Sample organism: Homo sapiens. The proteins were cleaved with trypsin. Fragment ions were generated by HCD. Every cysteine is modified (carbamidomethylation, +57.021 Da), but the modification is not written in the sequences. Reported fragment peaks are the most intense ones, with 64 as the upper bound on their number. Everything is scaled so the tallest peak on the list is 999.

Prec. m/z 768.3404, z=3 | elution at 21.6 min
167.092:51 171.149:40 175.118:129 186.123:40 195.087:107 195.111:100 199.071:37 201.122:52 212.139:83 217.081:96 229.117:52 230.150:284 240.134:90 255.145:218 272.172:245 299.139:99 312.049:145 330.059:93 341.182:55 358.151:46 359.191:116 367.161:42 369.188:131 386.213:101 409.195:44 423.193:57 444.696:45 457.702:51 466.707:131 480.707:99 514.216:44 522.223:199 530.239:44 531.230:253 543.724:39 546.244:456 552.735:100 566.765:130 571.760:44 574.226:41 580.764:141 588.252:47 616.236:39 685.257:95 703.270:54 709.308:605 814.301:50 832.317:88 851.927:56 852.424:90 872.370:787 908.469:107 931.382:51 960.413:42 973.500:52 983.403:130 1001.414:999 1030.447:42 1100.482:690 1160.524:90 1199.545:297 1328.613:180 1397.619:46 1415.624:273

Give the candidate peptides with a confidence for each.
(+43.01)-TKEEYGHSEVVEYYCNPR (99%)

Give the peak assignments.
int. GH-CO 167.092, y1 175.118, int. GH 195.087, int. SE-H2O 199.071, int. EV-CO 201.122, int. SE 217.081, int. EV 229.117, b2-H2O 255.145, y2 272.172, int. YGH 358.151, b6-H2O^2 367.161, y3-NH3 369.188, y3 386.213, b7^2 444.696, b4-NH3 514.216, b9-H2O^2 543.724, y4 546.244, b9^2 552.735, y5 709.308, y6 872.370, y7-H2O 983.403, y7 1001.414, y8 1100.482, y9 1199.545, y11-H2O 1397.619, y11 1415.624

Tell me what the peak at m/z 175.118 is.
That's y1 at m/z 175.118, in other words the last residue (R), charge 1+.

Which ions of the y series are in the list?
y1, y2, y3, y4, y5, y6, y7, y8, y9 and y11.

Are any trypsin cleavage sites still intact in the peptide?
Missed sites: 1, after K2.